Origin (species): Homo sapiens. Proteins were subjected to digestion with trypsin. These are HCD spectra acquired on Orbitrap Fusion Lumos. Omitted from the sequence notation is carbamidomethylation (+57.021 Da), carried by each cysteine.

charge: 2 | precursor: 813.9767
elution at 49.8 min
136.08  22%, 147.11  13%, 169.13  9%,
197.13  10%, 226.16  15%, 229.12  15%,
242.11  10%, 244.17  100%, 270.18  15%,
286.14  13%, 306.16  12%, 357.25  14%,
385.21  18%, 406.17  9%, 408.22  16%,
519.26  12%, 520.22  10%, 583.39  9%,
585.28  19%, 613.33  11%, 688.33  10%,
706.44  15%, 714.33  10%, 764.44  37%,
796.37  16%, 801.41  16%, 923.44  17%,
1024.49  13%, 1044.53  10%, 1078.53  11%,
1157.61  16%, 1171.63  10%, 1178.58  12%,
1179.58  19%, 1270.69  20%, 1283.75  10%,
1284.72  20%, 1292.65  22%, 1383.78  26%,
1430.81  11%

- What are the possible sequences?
  VPFSQEIKDLILPK
Probability: 99%

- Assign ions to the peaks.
  m/z 147.11: y1
m/z 169.13: a2
m/z 197.13: b2
m/z 226.16: y2-H2O
m/z 229.12: int DL
m/z 244.17: y2
m/z 357.25: y3
m/z 688.33: b6
m/z 764.44: y13^2+
m/z 801.41: b7
m/z 1044.53: b9
m/z 1157.61: b10
m/z 1270.69: b11
m/z 1283.75: y11
m/z 1383.78: b12
m/z 1430.81: y12

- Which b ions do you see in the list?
  b2, b6, b7, b9, b10, b11 and b12.